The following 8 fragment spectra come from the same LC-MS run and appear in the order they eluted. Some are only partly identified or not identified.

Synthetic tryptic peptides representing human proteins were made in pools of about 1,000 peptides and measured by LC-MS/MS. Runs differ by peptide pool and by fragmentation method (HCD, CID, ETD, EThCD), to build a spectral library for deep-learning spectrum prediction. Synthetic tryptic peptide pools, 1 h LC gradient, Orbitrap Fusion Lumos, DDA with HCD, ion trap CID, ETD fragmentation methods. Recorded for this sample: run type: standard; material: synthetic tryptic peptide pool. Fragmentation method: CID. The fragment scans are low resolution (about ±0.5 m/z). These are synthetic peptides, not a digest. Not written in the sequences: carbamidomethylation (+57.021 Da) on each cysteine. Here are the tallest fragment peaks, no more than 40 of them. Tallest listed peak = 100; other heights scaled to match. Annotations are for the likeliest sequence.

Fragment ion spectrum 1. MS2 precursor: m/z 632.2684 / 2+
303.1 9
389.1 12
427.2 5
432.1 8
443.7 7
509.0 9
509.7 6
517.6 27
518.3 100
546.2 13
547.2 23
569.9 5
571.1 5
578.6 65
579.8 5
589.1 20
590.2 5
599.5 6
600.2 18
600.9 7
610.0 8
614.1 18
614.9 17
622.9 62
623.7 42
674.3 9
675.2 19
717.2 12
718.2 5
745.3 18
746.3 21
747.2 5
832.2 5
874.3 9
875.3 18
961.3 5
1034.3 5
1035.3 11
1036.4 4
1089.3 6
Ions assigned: 303.1 [y(2) +QR], 432.1 [y(3) +E], 547.2 [y(4) +N(+0.98)], 675.2 [y(5) +Q], 746.3 [y(6) +A], 875.3 [y(7) +E], 1035.3 [y(8) +C], 518.3 [y(8)(2+)], 389.1 [b(3) +DIC], 589.1 [b(5) +EA], 717.2 [b(6) +Q], 832.2 [b(7) +N(+0.98)], 961.3 [b(8) +E], 1089.3 [b(9) +Q], 622.9 [prec-18(2+)], 590.2 [b(5) isotope], 718.2 [b(6) isotope], 747.2 [y(6) isotope], 1036.4 [y(8) isotope]
Leading candidate: DICEAQN(+0.98)EQR, favoured; alternatively DICEAQ(+0.98)NEQR, outside chance

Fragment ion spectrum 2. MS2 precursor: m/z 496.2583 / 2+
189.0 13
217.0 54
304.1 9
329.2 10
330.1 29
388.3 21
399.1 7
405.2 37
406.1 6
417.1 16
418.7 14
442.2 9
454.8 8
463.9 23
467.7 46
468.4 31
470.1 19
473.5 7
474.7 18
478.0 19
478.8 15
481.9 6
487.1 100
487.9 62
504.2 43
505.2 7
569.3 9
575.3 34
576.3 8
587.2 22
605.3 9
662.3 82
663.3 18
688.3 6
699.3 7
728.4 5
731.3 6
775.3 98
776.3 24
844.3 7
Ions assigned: 304.1 [y(2) +ER], 405.2 [y(3) +T], 504.2 [y(4) +V], 575.3 [y(5) +A], 662.3 [y(6) +S], 775.3 [y(7) +L], 388.3 [y(7)(2+)], 217.0 [b(2) +SE], 330.1 [b(3) +L], 417.1 [b(4) +S], 587.2 [b(6) +AV], 688.3 [b(7) +T], 399.1 [b(4)-18], 470.1 [b(5)-18], 569.3 [b(6)-18], 189.0 [a(2)], 487.1 [prec-18(2+)], 406.1 [y(3) isotope], 505.2 [y(4) isotope], 576.3 [y(5) isotope], 663.3 [y(6) isotope], 776.3 [y(7) isotope]
Leading candidate: SELSAVTER, secure
Explained intensity: 69%
Backbone bonds with an ion: 6 of 8

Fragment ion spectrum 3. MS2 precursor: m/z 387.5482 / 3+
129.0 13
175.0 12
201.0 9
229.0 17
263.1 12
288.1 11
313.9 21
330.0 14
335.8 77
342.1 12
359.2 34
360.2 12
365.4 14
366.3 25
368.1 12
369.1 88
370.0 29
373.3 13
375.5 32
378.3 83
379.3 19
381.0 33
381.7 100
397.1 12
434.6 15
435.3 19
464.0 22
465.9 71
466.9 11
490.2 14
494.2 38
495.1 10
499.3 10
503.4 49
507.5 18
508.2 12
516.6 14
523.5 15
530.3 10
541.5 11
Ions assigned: 397.1 [y(3) +SYK], 263.1 [y(4)(2+) +K], 503.4 [y(8)(2+)], 381.7 [prec-18(3+)]
Leading candidate: (+42.01)-LHTLEKSYK, favoured

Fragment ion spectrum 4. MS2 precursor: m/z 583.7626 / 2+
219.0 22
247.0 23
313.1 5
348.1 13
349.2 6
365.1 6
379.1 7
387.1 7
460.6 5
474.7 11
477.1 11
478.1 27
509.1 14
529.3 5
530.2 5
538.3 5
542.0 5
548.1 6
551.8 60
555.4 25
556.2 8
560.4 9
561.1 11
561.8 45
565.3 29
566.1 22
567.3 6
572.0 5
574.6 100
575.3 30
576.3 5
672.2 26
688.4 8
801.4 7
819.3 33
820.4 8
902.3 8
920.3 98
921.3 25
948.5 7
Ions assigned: 349.2 [y(3) +TTK], 509.1 [y(4) +C], 672.2 [y(5) +Y], 819.3 [y(6) +F], 920.3 [y(7) +T], 460.6 [y(7)(2+)], 247.0 [b(2) +M(+15.99)V], 348.1 [b(3) +T], 801.4 [y(6)-18], 902.3 [y(7)-18], 477.1 [b(4)-18], 219.0 [a(2)], 574.6 [prec-18(2+)], 820.4 [y(6) isotope], 921.3 [y(7) isotope]
Leading candidate: M(+15.99)VTFYCTTK, secure
Explained intensity: 53%
Backbone bonds with an ion: 5 of 8

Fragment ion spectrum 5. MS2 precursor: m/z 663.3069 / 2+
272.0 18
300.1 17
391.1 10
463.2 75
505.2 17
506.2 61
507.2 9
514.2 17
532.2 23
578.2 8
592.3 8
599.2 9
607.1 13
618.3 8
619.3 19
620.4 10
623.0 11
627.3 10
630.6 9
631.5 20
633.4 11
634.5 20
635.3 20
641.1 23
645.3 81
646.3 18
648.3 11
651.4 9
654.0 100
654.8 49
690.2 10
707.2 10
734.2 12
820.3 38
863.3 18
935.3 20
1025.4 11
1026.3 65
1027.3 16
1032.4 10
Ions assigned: 506.2 [y(4)], 619.3 [y(5) +I], 734.2 [y(6) +D], 863.3 [y(7) +E], 1026.3 [y(8) +Y], 300.1 [b(2) +WL], 463.2 [b(3) +Y], 592.3 [b(4) +E], 707.2 [b(5) +D], 820.3 [b(6) +I], 1032.4 [b(8) +PN(+0.98)], 391.1 [y(3)-18], 272.0 [a(2)], 654.0 [prec-18(2+)], 507.2 [y(4) isotope], 1027.3 [y(8) isotope]
Leading candidate: WLYEDIPN(+0.98)M(+15.99)K, secure
Explained intensity: 53%
Backbone bonds with an ion: 6 of 9

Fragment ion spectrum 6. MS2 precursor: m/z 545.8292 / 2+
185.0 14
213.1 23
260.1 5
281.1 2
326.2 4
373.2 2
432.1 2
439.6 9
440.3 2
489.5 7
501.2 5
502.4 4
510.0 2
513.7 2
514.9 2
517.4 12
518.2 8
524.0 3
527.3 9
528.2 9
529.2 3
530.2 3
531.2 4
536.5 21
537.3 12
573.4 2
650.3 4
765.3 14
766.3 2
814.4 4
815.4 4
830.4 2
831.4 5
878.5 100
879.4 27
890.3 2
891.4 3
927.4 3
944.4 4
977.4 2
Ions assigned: 260.1 [y(2) +LK], 373.2 [y(3) +I], 650.3 [y(5) +NY], 765.3 [y(6) +D], 878.5 [y(7) +L], 439.6 [y(7)(2+)], 977.4 [y(8) +V], 213.1 [b(2) +LV], 326.2 [b(3) +L], 831.4 [b(7)], 944.4 [b(8) +L], 814.4 [b(7)-17], 927.4 [b(8)-17], 185.0 [a(2)], 527.3 [a(5)], 766.3 [y(6) isotope], 879.4 [y(7) isotope]
Leading candidate: LVLDNYILK, secure
Explained intensity: 66%
Backbone bonds with an ion: 7 of 8

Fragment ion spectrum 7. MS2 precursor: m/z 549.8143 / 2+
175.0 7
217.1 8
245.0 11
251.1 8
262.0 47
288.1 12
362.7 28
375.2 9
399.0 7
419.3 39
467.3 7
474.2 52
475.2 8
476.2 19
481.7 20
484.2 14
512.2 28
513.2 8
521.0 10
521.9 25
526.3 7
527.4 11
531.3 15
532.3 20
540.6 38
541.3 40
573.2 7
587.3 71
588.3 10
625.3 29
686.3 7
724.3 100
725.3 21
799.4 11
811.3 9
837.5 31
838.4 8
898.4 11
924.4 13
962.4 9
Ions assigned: 175.0 [y(1) +R], 288.1 [y(2) +L], 474.2 [y(3) +W], 587.3 [y(4) +L], 724.3 [y(5) +H], 362.7 [y(5)(2+)], 837.5 [y(6) +I], 419.3 [y(6)(2+)], 476.2 [y(7)(2+) +N], 262.0 [b(2) +FN], 375.2 [b(3) +I], 512.2 [b(4) +H], 625.3 [b(5) +L], 811.3 [b(6) +W], 924.4 [b(7) +L], 245.0 [b(2)-17], 484.2 [a(4)], 540.6 [prec-18(2+)], 475.2 [y(3) isotope], 513.2 [b(4) isotope], 588.3 [y(4) isotope], 725.3 [y(5) isotope], 838.4 [y(6) isotope]
Leading candidate: FNIHLWLR, secure
Explained intensity: 73%
Backbone bonds with an ion: 7 of 7

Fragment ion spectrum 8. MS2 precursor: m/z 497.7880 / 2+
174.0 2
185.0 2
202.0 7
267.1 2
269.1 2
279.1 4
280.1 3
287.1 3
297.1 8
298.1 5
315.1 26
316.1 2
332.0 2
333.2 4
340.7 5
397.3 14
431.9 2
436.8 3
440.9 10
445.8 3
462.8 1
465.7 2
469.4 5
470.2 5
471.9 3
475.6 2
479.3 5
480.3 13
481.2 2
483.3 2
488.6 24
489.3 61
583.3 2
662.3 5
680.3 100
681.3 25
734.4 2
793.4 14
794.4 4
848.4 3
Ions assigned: 333.2 [y(3) +SVK], 583.3 [y(5) +LH], 680.3 [y(6) +P], 340.7 [y(6)(2+)], 793.4 [y(7) +L], 397.3 [y(7)(2+)], 440.9 [y(8)(2+) +S], 202.0 [b(2) +NS], 315.1 [b(3) +L], 848.4 [b(8)], 185.0 [b(2)-17], 297.1 [b(3)-18], 174.0 [a(2)], 287.1 [a(3)], 488.6 [prec-18(2+)], 681.3 [y(6) isotope], 794.4 [y(7) isotope]
Leading candidate: NSLPLHSVK, secure
Explained intensity: 65%
Backbone bonds with an ion: 6 of 8